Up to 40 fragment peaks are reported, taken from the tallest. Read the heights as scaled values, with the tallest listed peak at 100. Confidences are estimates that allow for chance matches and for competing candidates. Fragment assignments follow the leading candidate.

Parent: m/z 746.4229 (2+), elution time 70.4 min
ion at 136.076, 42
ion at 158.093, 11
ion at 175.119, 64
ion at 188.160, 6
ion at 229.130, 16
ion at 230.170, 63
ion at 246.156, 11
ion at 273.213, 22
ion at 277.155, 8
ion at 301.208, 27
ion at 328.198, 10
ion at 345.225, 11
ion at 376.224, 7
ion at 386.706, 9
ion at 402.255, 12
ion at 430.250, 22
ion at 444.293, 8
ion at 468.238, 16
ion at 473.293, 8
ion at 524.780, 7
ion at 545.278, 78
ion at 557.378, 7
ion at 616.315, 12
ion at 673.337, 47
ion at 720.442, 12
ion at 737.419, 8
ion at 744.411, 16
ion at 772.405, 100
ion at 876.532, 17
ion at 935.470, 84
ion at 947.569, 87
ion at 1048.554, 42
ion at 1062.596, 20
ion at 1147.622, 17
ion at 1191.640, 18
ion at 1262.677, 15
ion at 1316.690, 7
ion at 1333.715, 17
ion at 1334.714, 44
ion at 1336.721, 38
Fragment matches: y1 (175.119) | y2 (246.156) | y3 (345.225) | y4 (444.293) | y5 (557.378) | y6 (720.442) | y8 (876.532) | y9 (947.569) | y10 (1062.596) | y11 (1191.640) | b1 (301.208) | b2 (430.250) | b3 (545.278) | b4 (616.315) | b5 (673.337) | b6 (772.405) | b7 (935.470) | b8 (1048.554) | b9 (1147.622) | y1-NH3 (158.093) | y2-NH3 (229.130) | y3-NH3 (328.198) | a1 (273.213) | a2 (402.255) | a6 (744.411) | precursor-H2O^2 (737.419) | int(YL) (277.155) | int(VYL) (376.224) | immonium Y (136.076) | whole tag (230.170)
Ranking:
- [TMT6plex]-AEDAGVYLVVAR [0.99]
Calculated monoisotopic mass: 1490.8296 Da | Error: +1.1 ppm | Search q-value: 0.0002 | Species: Drosophila melanogaster | Measured neutral mass: 1490.831 Da

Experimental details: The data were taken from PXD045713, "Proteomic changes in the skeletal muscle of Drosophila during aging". Sample species: Drosophila melanogaster. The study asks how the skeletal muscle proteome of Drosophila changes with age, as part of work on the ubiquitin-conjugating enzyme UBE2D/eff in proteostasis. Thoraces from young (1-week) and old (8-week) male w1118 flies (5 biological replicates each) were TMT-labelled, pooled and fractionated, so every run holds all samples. Recorded for this sample: run type: fraction series; strain: w1118; material: thorax (skeletal muscle), male; mixed conditions: age 1 week and 8 weeks; fraction: 14. The digestion used trypsin. Tandem mass spectra were obtained on Orbitrap Fusion by means of HCD fragmentation.